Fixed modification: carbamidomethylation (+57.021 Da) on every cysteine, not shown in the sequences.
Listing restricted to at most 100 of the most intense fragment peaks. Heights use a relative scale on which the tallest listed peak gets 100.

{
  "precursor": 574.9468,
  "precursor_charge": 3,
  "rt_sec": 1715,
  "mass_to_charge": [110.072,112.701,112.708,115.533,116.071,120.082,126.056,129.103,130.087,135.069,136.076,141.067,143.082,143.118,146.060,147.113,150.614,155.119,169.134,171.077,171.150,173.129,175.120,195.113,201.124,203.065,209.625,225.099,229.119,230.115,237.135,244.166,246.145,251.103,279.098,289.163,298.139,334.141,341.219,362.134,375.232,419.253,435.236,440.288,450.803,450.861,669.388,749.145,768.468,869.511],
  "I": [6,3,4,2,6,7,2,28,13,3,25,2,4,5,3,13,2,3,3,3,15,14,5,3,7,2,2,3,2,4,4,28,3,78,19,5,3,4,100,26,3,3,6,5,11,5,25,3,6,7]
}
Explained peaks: 147.113 -> y1 | 244.166 -> y2 | 341.219 -> y3 | 440.288 -> y4 | 669.388 -> y6 | 768.468 -> y7 | 869.511 -> y8 | 129.103 -> y1-H2O | 130.087 -> y1-NH3 | 173.129 -> internal-TV-CO | 195.113 -> internal-PP | 201.124 -> internal-TV | 230.115 -> internal-TQ | 251.103 -> internal-DY-CO | 279.098 -> internal-DY | 136.076 -> imm Y
Shortlist:
#1 [+42.0106]-M[+15.9949]EEKDYTVTQVPPK [almost certain, 99%]
Theoretical neutral mass: 1721.8182 Da; Intensity explained: 69%; Bond coverage: 7 of 13; Source protein: BTB/POZ domain-containing protein KCTD17 (KCTD17, Q8N5Z5); Location: 121-134; Protein's organism: Homo sapiens; Observed mass: 1721.819 Da; Order not shown by the fragments: M1-Y6, T9-Q10

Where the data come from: Sample source (organism): Homo sapiens. Peptides were produced with trypsin as the protease. Fragmentation type: HCD.